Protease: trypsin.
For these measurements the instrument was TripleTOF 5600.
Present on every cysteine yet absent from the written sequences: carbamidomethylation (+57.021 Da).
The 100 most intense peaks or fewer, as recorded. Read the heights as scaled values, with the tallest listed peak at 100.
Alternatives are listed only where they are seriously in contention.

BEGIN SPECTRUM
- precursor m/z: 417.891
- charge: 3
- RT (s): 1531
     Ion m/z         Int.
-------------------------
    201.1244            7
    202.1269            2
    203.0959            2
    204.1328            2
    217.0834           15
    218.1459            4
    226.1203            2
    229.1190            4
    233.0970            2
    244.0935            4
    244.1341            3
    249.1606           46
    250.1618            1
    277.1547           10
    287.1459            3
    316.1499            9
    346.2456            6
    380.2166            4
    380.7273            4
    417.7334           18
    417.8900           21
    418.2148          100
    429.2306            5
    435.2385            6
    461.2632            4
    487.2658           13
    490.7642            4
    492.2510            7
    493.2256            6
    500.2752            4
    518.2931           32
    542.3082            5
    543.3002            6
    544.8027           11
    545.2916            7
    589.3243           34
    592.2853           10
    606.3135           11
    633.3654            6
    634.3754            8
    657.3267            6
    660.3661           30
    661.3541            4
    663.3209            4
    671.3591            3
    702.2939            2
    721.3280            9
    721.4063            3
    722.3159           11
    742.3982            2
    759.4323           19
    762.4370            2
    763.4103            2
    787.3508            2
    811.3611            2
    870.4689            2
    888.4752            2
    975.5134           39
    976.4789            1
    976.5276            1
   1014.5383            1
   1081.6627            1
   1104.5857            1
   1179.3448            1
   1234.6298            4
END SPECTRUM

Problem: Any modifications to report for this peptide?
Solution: None.

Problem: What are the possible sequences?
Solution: YLSEVAAGDAKK (99%)

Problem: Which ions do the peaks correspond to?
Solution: 201.1244 int. LS; 202.1269 int. LS 13C; 217.0834 int. SE; 229.1190 int. EV; 244.0935 int. AGD; 249.1606 a2; 250.1618 a2 13C; 277.1547 b2; 316.1499 int. SEV; 346.2456 y3; 380.2166 y8 2+; 417.8900 prec 3+; 429.2306 int. LSEV; 461.2632 y4; 493.2256 b4; 500.2752 y5-H2O; 518.2931 y5; 544.8027 y11 2+; 589.3243 y6; 592.2853 b5; 660.3661 y7; 663.3209 b6; 742.3982 y8-NH3; 759.4323 y8; 870.4689 y9-H2O; 888.4752 y9; 975.5134 y10

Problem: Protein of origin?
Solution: 14-3-3 protein beta/alpha-2 (Q6UFZ8), residues 128 to 139 (other genes whose proteins hold it: 3).

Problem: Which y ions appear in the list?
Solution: y3, y4, y5, y6, y7, y8, y9, y10 and y11.

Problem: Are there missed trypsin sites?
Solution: Yes; the enzyme missed 1, after K11.